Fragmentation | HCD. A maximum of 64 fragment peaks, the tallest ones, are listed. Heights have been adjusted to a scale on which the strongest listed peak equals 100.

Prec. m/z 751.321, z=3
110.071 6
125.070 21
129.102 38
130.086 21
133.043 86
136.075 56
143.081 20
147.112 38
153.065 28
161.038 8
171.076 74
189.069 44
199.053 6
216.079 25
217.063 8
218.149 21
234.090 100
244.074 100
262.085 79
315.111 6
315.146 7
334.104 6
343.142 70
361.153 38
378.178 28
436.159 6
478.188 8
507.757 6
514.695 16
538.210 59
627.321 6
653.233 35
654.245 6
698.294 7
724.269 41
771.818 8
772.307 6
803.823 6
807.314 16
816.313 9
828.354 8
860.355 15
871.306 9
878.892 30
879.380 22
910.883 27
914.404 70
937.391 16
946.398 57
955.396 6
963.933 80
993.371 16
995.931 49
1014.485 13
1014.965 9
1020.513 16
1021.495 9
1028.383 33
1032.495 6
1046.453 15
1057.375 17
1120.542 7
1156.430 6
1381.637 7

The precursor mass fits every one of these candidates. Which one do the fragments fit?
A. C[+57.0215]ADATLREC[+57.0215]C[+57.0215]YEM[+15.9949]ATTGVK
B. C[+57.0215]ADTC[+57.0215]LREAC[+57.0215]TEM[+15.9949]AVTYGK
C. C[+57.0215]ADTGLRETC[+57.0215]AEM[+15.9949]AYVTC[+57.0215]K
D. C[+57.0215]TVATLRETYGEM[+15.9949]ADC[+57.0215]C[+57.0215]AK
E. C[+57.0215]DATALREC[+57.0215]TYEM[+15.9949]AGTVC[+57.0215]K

D. Compare the matched b and y ions: 2 for A, 2 for B, 2 for C, 19 for D and 2 for E.

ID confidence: almost certain
Fragment ions:
b2-H2O+: 244.07
a2+: 234.09
a1+: 133.04
y17-CH4SO++: 963.93
b2+: 262.09
b3-H2O+: 343.14
y16-CH4SO++: 914.40
y4+: 538.21
y16++: 946.40
imm Y: 136.08
y17++: 995.93
y6+: 724.27
b3+: 361.15
y1+: 147.11
y1-H2O+: 129.10
y5+: 653.23
y3+: 378.18
y15++: 910.88
y1-NH3+: 130.09
y2+: 218.15
y9+: 1057.38
y16-H2O++: 937.39
y9-CH4SO+: 993.37
y7-CH4SO+: 807.31
y18++: 1046.45
y14++: 860.36
b9-H2O+: 1014.49
y7+: 871.31
y13-CH4SO++: 771.82
y14-CH4SO++: 828.35
b12+: 1381.64
b9+: 1032.50
y13++: 803.82
y10-CH4SO+: 1156.43
internal GEM[+15.9949]: 334.10
y7++: 436.16
b9-H2O++: 507.76